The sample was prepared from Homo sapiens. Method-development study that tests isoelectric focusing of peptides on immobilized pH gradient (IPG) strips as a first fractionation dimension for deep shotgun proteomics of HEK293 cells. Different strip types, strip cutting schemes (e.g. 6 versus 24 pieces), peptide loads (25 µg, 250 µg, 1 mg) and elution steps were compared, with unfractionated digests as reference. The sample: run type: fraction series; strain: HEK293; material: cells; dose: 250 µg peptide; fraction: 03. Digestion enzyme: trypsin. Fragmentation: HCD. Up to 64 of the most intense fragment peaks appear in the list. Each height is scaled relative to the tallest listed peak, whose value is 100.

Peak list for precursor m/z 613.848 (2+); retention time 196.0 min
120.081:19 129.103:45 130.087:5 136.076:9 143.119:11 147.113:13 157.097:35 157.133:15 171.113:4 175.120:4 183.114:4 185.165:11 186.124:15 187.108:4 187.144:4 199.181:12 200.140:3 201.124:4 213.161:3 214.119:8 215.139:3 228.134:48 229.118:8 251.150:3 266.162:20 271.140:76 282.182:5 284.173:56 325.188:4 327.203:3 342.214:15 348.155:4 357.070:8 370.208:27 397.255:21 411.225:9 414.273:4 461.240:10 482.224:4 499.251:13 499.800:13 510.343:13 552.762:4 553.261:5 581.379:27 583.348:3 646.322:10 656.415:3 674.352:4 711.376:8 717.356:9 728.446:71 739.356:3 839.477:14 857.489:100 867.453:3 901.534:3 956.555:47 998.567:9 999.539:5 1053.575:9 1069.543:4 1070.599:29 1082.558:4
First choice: (carb)-LNVEFALIHK (0.99)
Modifications: carbamylation on the N-terminus
Molecular formula: C57H91N15O15
Matched intensity: 75%
Bond coverage: 9 of 9
Interpreted peaks: 147.11 is y1; 284.17 is y2; 397.26 is y3; 510.34 is y4; 581.38 is y5; 728.45 is y6; 857.49 is y7; 956.56 is y8; 1070.60 is y9; 157.10 is b1; 271.14 is b2; 370.21 is b3; 499.25 is b4; 646.32 is b5; 717.36 is b6; 130.09 is y1-NH3; 266.16 is y2-H2O; 839.48 is y7-H2O; 1053.58 is y9-NH3; 482.22 is b4-NH3; 129.10 is a1; 342.21 is a3; 186.12 is NV-CO internal; 201.12 is VE-CO internal; 214.12 is NV internal; 229.12 is VE internal; 251.15 is IH internal; 348.16 is EFA internal; 461.24 is EFAL internal; 120.08 is immonium F